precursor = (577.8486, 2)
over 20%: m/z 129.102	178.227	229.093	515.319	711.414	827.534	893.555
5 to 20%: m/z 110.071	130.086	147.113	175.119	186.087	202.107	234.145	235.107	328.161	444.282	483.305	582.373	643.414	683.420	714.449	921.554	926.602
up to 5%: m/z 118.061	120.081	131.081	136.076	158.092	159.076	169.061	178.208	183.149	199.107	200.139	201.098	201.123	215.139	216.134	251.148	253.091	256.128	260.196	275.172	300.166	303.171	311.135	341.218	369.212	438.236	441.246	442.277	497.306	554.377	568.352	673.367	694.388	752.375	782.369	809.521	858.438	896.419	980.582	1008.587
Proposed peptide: RVLNVEPLSK
Confidence: 0.99
Mods: none
Monoisotopic mass: 1153.6819 Da
Precursor mass error: +0.6 ppm
Bonds covered: 5 of 9
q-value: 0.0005
Precursor neutral mass: 1153.683 Da
Specificity: one end was not made by the enzyme
Ions assigned: y(1) = 147.113, y(2) = 234.145, y(4) = 444.282, b(4) = 483.305, b(5) = 582.373, b(6) = 711.414, b(8) = 921.554, b(9) = 1008.587, y(1)-H2O = 129.102, y(1)-NH3 = 130.086, y(2)-H2O = 216.134, y(9)-H2O = 980.582, b(6)-NH3 = 694.388, a(5) = 554.377, a(6) = 683.420, a(8) = 893.555

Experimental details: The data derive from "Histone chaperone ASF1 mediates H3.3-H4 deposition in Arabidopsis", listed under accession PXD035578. organism=Arabidopsis thaliana. Proteolysis: trypsin. Fragmented by HCD.